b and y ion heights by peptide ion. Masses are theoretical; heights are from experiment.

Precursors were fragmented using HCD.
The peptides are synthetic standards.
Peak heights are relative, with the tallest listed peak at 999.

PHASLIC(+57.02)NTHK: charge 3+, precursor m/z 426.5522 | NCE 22
147.113 140 = y1
235.119 322 = b2
284.172 60 = y2
330.150 252 = y5++
385.219 51 = y3
386.692 172 = y6++
393.188 102 = b4
486.750 194 = y8++
499.262 312 = y4
506.272 715 = b5
522.269 999 = y9++
566.272 130 = b10++
590.798 617 = y10++
619.356 265 = b6
659.293 787 = y5
772.377 95 = y6

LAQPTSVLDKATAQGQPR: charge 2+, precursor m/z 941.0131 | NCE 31
175.119 52 = y1
185.128 62 = b2
272.172 58 = y2
313.187 197 = b3
457.252 54 = y4
585.310 51 = y5
656.347 125 = y6
697.388 47 = b7
757.395 212 = y7
784.923 999 = y15++
828.432 367 = y8
848.952 40 = y16++
884.471 124 = y17++
956.527 469 = y9
1071.554 384 = y10
1184.638 416 = y11
1283.707 55 = y12
1370.739 131 = y13
1471.786 53 = y14
1568.839 243 = y15

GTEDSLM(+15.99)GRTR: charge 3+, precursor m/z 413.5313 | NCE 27
159.076 157 = b2
175.119 20 = y1
245.148 44 = y4++
276.167 10 = y2
288.119 3 = b3
318.666 96 = y5++
375.208 99 = y6++
403.146 2 = b4
418.724 430 = y7++
476.237 671 = y8++
489.289 4 = y4
540.759 999 = y9++
591.283 7 = y10++

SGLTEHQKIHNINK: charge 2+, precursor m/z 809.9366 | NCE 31
147.113 99 = y1
258.145 137 = b3
261.156 901 = y2
359.193 193 = b4
374.240 384 = y3
488.283 526 = y4
566.323 346 = y9++
623.320 469 = b11++
625.342 608 = y5
679.862 788 = b12++
681.368 401 = y11++
736.884 999 = b13++
738.426 409 = y6
753.353 406 = b7
866.521 417 = y7
881.448 455 = b8
994.532 659 = b9
1245.633 257 = b11
1260.681 150 = y10
1358.718 340 = b12

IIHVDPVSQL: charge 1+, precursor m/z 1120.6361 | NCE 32
260.160 41 = y2
347.193 96 = y3
364.234 999 = b3
463.303 299 = b4
543.314 290 = y5
578.330 783 = b5
658.341 99 = y6
675.382 73 = b6
774.451 168 = b7
861.483 75 = b8
894.468 308 = y8
989.541 123 = b9
1007.552 56 = y9

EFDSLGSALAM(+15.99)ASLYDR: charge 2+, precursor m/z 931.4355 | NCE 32
175.119 388 = y1
277.118 134 = b2
290.146 115 = y2
392.145 155 = b3
453.209 245 = y3
479.177 148 = b4
566.293 200 = y4
592.261 64 = b5
649.283 47 = b6
653.325 326 = y5
724.362 341 = y6
736.315 22 = b7
871.398 339 = y7
920.436 29 = b9
942.435 701 = y8
1055.519 495 = y9
1126.556 335 = y10
1213.588 282 = y11
1270.610 999 = y12
1383.694 97 = y13
1470.726 75 = y14
1585.753 26 = y15

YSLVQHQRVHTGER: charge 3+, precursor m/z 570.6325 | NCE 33
175.119 299 = y1
251.103 271 = b2
364.187 91 = b3
491.762 241 = y8++
560.292 551 = y9++
624.321 999 = y10++
624.833 451 = b10++
673.855 835 = y11++
698.358 117 = y6
730.397 757 = y12++
768.389 89 = b13++
773.914 817 = y13++

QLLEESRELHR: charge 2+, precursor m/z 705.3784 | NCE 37
175.119 999 = y1
242.150 283 = b2
312.178 128 = y2
355.234 118 = b3
355.706 28 = y5++
399.222 211 = y6++
425.262 165 = y3
463.744 183 = y7++
554.305 122 = y4
584.807 56 = y9++
618.323 52 = b10++
641.349 76 = y10++
856.452 52 = b7
985.495 127 = b8
1055.523 30 = y8
1098.579 115 = b9
1168.607 53 = y9
1235.638 270 = b10

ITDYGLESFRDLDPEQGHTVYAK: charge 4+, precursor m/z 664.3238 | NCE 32
147.113 192 = y1
215.139 371 = b2
218.150 134 = y2
330.166 119 = b3
359.698 48 = y6++
377.193 18 = y10+++
381.213 175 = y3
388.208 37 = y7++
452.238 60 = y8++
480.282 72 = y4
516.759 17 = y9++
550.251 61 = b5
565.285 999 = y10++
581.329 143 = y5
621.639 22 = y16+++
622.799 22 = y11++
664.653 41 = y17+++
702.348 54 = y18+++
718.388 81 = y6
721.355 166 = y19+++
763.362 15 = b13++
775.410 256 = y7
775.710 156 = y20+++
814.052 85 = y21+++
814.905 18 = y14++
847.735 62 = y22+++
888.439 58 = y15++
903.468 185 = y8
931.955 179 = y16++
996.477 266 = y17++
1032.511 72 = y9
1053.019 76 = y18++
1081.529 350 = y19++
1129.564 346 = y10
1163.061 91 = y20++
1220.574 20 = y21++
1244.591 27 = y11

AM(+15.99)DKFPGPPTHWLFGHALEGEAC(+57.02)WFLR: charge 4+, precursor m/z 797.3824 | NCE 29
175.119 438 = y1
219.080 181 = b2
288.203 149 = y2
334.107 185 = b3
391.194 198 = y5++
435.271 200 = y3
462.202 213 = b4
598.282 178 = b11++
609.270 429 = b5
612.628 911 = b16+++
621.351 300 = y4
636.307 999 = b17+++
674.001 256 = b18+++
676.327 95 = y11++
691.322 226 = b12++
710.344 96 = y17+++
717.016 426 = b19+++
736.023 118 = b20+++
744.856 106 = y12++
747.864 118 = b13++
763.344 348 = b7
779.037 204 = b21+++
781.381 814 = y5
802.716 145 = b22+++
808.728 145 = y20+++
821.398 167 = b14++
849.909 517 = b15++
852.419 459 = y6
860.086 182 = y22+++
903.443 202 = y15++
918.438 197 = b16++
981.461 255 = y7
996.483 345 = y16++
1038.483 914 = y8
1058.498 104 = b10
1167.525 650 = y9
1280.609 348 = y10
1351.646 155 = y11
1545.727 81 = y13

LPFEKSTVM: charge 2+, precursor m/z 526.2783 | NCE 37
150.058 999 = y1
211.144 217 = b2
249.127 225 = y2
358.213 41 = b3
469.736 426 = y8++
487.255 74 = b4
565.301 274 = y5
615.350 85 = b5
694.344 337 = y6
702.382 44 = b6
803.430 83 = b7
841.412 434 = y7
938.465 112 = y8

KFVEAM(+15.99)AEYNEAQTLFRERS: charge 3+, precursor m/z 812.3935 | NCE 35
262.151 299 = y2
276.171 363 = b2
375.239 359 = b3
391.194 164 = y3
504.282 137 = b4
554.299 684 = y9++
575.319 119 = b5
618.820 104 = y10++
675.842 185 = y11++
757.373 993 = y12++
821.895 466 = y13++
857.413 999 = y14++
908.495 97 = y7
930.931 164 = y15++
966.449 336 = y16++
1030.971 277 = y17++
1080.505 463 = y18++
1107.591 114 = y9
1154.039 328 = y19++

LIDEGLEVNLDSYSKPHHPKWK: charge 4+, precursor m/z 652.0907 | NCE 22
147.113 6 = y1
227.175 249 = b2
342.202 49 = b3
348.203 13 = y5++
465.259 13 = y7++
471.245 17 = b4
528.266 14 = b5
541.619 11 = y13+++
558.340 11 = y4
579.634 20 = y14+++
612.657 31 = y15+++
655.671 36 = y16+++
693.365 45 = y17+++
697.870 38 = y11++
712.373 149 = y18+++
755.383 174 = y12++
755.387 174 = y19+++
770.393 39 = b7
793.729 999 = y20+++
811.926 38 = y13++
831.424 83 = y21+++
868.947 75 = y14++
869.461 77 = b8
918.481 62 = y15++
983.003 77 = y16++
983.504 95 = b9
1068.055 45 = y18++

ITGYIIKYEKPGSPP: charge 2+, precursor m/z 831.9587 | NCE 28
116.071 122 = y1
213.123 999 = y2
215.139 57 = b2
435.224 315 = b4
454.230 275 = y5
548.308 291 = b5
582.325 88 = y6
661.392 166 = b6
711.367 94 = y7
724.893 235 = y13++
774.427 145 = b14++
775.417 188 = y14++
874.430 370 = y8
952.550 87 = b8
1002.525 321 = y9
1081.593 103 = b9
1115.609 277 = y10
1209.688 201 = b10
1228.694 133 = y11
1450.794 352 = b13